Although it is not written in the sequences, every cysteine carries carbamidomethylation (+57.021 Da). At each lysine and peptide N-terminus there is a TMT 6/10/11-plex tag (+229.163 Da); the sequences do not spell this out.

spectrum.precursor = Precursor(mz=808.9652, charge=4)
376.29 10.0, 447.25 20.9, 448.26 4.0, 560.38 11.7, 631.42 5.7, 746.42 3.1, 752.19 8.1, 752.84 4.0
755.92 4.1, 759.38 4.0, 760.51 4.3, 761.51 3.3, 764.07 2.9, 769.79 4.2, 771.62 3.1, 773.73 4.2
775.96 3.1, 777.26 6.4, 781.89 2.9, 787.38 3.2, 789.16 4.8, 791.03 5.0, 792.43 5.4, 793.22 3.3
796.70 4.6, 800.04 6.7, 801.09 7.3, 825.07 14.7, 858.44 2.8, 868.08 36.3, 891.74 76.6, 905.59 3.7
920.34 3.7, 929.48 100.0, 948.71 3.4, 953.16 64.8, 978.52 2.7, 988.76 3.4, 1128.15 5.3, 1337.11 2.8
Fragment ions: y1 at 376.29; y2 at 447.25; y3 at 560.38; y4 at 631.42; y5 at 760.51; y7 at 978.52; y14^2+ at 868.08; b16^2+ at 1128.15; b20^3+ at 891.74; b21^3+ at 929.48; b22^3+ at 953.16; y19^3+ or b18^3+ at 825.07; y2 M+1 at 448.26
Candidate: RIFN(+0.98)KPVPSLPNMDSVFAEAIAK - uncertain, 55%; RIFNKPVPSLPN(+0.98)MDSVFAEAIAK - outside chance, 10%; RIFNKPVPSLPNMDSVFAEAIAK via the M+1 peak - outside chance, 10%; R(+0.98)IFNKPVPSLPNMDSVFAEAIAK - outside chance, 10%
Protein match: Peroxisomal bifunctional enzyme (Ehhadh, P07896) | Protein positions: 196-218 | Species: Rattus norvegicus

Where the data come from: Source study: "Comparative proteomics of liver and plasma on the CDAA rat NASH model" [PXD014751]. Sample origin: Rattus norvegicus. Conditions of this sample: strain: Han Wistar (RjHan:WI); time: 12 weeks on diet; diet: CDAA and CSAA animals mixed in one TMT plex. Digestion enzyme: trypsin. The spectra come from Orbitrap Fusion Lumos, and fragmentation was by CID. MS2 resolution: low (0.5 m/z tolerance).